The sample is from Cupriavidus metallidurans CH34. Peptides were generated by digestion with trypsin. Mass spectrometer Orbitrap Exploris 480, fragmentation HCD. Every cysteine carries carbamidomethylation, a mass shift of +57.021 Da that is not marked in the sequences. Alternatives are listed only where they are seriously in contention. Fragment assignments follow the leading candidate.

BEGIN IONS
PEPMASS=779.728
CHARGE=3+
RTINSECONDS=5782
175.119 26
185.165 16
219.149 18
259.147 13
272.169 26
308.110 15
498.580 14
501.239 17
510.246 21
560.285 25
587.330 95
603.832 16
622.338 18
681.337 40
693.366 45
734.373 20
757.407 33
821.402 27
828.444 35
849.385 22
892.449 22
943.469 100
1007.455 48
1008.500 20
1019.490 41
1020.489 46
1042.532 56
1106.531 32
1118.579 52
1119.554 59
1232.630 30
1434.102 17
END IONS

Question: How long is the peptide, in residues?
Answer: 22 residues in total.

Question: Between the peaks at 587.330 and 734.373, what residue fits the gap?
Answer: gap=147.043; residue=methionine (M) with oxidation; residue mass=147.035

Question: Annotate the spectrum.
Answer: 175.119 is y1+ +R | 587.330 is y5+ | 734.373 is y6+ +M(+15.99) | 821.402 is y7+ +S | 892.449 is y8+ +A | 1007.455 is y9+ +D | 1106.531 is y10+ +V | 622.338 is b6+ | 693.366 is b7+ +A | 1019.490 is b10+ +PND | 510.246 is b10++ | 1118.579 is b11+ +V | 828.444 is y8-CH4SO+ | 943.469 is y9-CH4SO+ | 1042.532 is y10-CH4SO+ | 501.239 is b10-H2O++ | 1020.489 is b10+ M+1

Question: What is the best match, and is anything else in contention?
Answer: GISNLHAPNDVIVDASM(+15.99)PAMIR
Confidence: very high, 98%
Lower-ranked matches: none

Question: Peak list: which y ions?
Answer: y1, y5, y6, y7, y8, y9 and y10.

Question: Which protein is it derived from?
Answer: Isocitrate dehydrogenase [NADP] (icdA, Q1LGX5), residues 339 to 360.